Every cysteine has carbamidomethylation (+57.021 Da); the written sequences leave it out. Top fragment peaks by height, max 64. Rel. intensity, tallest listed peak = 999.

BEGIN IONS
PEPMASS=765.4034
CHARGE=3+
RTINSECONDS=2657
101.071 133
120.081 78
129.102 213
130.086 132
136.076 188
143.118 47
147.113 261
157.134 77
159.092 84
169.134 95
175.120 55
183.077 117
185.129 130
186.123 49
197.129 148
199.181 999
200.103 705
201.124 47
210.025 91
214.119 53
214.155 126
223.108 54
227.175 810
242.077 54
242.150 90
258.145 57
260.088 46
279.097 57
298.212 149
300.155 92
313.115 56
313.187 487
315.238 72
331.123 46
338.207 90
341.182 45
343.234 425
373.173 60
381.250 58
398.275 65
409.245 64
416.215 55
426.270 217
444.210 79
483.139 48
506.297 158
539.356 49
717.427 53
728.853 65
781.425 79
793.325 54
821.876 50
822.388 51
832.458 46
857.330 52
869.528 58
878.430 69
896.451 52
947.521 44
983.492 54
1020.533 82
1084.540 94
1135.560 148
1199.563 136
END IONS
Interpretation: ILAQILADSGIDTSDM[Oxidation]KYPVK, firm
Elemental formula: C101H168N24O34S
Mass error: +0.4 ppm
Share of listed intensity explained: 82%
Taxon: Homo sapiens
Neutral mass: 2293.188 Da
Ion assignments: 199.181 = a2, 227.175 = b2, 200.103 = internal AQ, 313.187 = internal LAQ, 343.234 = y3, 147.113 = y1, 426.270 = b4, 129.102 = y1-H2O, 136.076 = Imm-Y, 506.297 = y4, 298.212 = b3, 197.129 = internal PV, 1135.560 = y10-CH4SO, 1199.563 = y10, 101.071 = Imm-Q, 130.086 = y1-NH3, 185.129 = internal LA, 214.155 = internal QI-CO, 169.134 = internal PV-CO, 1084.540 = y9, 300.155 = internal LAD, 242.150 = internal QI, 1020.533 = y9-CH4SO, 781.425 = y6, 157.134 = internal LA-CO, 878.430 = y16²⁺, 728.853 = y13²⁺, 398.275 = a4, 409.245 = b4-NH3, 373.173 = internal DSGI, 258.145 = internal SGI, 242.077 = internal DSG-H2O, 983.492 = y8, 717.427 = y6-CH4SO, 896.451 = y7, 821.876 = y15²⁺, 539.356 = b5, 331.123 = internal ADSG, 832.458 = y7-CH4SO, 260.088 = internal DSG

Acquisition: organism=Homo sapiens. Conditions of this sample: material: ejaculated spermatozoa. Protease used: trypsin. Fragmentation | HCD.